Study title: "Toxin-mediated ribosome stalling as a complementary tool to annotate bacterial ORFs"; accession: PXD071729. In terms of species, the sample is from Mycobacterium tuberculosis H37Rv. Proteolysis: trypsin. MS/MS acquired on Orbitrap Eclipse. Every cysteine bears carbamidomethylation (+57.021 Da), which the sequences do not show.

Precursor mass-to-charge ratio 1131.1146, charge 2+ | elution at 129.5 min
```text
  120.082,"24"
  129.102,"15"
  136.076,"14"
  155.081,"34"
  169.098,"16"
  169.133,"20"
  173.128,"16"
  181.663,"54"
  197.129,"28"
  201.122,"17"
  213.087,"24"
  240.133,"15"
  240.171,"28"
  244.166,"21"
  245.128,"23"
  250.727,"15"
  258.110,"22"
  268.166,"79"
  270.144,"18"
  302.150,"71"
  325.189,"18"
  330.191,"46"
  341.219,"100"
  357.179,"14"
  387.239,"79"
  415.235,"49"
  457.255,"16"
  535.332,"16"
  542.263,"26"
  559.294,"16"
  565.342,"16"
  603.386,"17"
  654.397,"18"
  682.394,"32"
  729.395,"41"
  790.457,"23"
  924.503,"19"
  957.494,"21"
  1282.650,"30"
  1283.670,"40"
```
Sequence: FPGLPGLPSLPDIIDGLW[+31.9898]PPK
Certainty: high, 90%
Other contenders: n/a
Calculated monoisotopic mass: 2260.2144 Da
From protein: ESX-1 secretion-associated protein EspE (espE, P9WJD3)
Protein positions: 181-201
Precursor neutral mass: 2260.215 Da
Ion assignments:
  244.166 y2
  341.219 y3
  729.395 y6
  245.128 b2
  302.150 b3
  415.235 b4
  682.394 b7
  129.102 y1-H2O
  542.263 y4-NH3
  387.239 a4
  654.397 a7
  268.166 int. PGL
  325.189 int. GLPG
  120.082 Imm-F